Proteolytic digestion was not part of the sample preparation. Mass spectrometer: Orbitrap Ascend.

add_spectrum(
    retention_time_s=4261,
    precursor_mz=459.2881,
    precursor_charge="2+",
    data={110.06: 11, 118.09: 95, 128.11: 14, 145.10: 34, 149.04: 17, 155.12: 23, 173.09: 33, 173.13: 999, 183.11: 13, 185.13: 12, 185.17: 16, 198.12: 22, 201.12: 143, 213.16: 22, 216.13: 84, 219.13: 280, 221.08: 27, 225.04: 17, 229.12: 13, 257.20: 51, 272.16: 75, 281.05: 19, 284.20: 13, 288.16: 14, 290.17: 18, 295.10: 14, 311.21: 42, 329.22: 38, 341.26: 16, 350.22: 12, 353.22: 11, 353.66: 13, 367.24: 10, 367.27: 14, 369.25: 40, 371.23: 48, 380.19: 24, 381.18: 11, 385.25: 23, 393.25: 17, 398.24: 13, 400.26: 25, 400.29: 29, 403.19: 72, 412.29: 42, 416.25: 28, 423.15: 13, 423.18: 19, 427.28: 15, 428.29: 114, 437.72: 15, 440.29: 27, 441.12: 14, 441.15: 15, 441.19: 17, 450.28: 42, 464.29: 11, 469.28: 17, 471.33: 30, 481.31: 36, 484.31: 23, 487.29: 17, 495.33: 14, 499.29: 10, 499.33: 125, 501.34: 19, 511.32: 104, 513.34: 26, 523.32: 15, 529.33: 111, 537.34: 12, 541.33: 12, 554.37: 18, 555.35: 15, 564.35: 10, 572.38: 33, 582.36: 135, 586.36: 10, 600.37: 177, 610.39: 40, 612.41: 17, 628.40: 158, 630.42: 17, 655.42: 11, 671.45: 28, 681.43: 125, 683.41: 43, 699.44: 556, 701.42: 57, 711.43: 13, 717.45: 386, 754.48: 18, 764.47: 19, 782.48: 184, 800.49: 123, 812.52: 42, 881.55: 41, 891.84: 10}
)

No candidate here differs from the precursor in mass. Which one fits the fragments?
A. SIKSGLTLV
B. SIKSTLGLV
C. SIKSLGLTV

The answer is SIKSLGLTV, option C. Number of matched b and y ions: 7 for A, 6 for B and 11 for C.

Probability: 0.99
Marked peaks:
  118.09 y(1)+
  173.13 a(2)+
  183.11 b(2)-H2O+
  198.12 KS-H2O internal
  201.12 b(2)+
  216.13 KS internal
  219.13 y(2)+
  272.16 GLT internal
  284.20 LGL internal
  311.21 b(3)-H2O+
  329.22 b(3)+
  350.22 b(7)++
  371.23 y(4)-H2O+
  385.25 LGLT internal
  398.24 b(4)-H2O+
  416.25 b(4)+
  450.28 precursor-H2O++
  484.31 y(5)-H2O+
  501.34 a(5)+
  511.32 b(5)-H2O+
  529.33 b(5)+
  586.36 b(6)+
  671.45 a(7)+
  681.43 b(7)-H2O+
  699.44 b(7)+
  717.45 y(7)+
  782.48 b(8)-H2O+
  800.49 b(8)+
  812.52 y(8)-H2O+